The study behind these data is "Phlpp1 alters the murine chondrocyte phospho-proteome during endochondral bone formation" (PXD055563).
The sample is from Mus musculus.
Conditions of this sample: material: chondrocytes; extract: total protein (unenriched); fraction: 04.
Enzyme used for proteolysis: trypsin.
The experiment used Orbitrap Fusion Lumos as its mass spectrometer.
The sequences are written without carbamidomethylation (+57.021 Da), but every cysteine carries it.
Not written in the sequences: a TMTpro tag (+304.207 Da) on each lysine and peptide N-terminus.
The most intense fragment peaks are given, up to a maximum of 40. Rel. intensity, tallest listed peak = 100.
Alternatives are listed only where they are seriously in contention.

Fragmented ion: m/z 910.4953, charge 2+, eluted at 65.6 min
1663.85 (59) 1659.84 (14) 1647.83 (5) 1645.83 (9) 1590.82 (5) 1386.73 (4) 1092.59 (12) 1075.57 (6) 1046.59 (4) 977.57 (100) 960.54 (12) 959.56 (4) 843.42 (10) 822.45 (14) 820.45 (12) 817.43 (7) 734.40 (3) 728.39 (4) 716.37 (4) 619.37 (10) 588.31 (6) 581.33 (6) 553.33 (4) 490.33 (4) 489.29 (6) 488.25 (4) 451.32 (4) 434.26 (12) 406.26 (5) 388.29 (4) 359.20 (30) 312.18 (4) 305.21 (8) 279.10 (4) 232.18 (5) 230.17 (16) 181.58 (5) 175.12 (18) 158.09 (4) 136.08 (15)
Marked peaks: 175.12 is y1, 359.20 is y3, 488.25 is y4, 977.57 is y6, 489.29 is y6++, 1092.59 is y7, 1386.73 is y9, 434.26 is b1, 581.33 is b2, 728.39 is b3, 843.42 is b4, 158.09 is y1-NH3, 959.56 is y6-H2O, 960.54 is y6-NH3, 1075.57 is y7-NH3, 406.26 is a1, 553.33 is a2, 490.33 is GK internal, 619.37 is GKE internal, 734.40 is N(deam)GKE internal, 305.21 is intact tag
Call: EFFN(deam)GKEPSR (99%)
Formula: C70[13C]14H128N16[15N]4O24 | Theoretical neutral mass: 1818.9761 Da | Matched intensity: 58% | Cleavages seen: 7 of 9 | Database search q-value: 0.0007 | From protein: Endoplasmic reticulum chaperone BiP (Hspa5, P20029) | Taxon: Mus musculus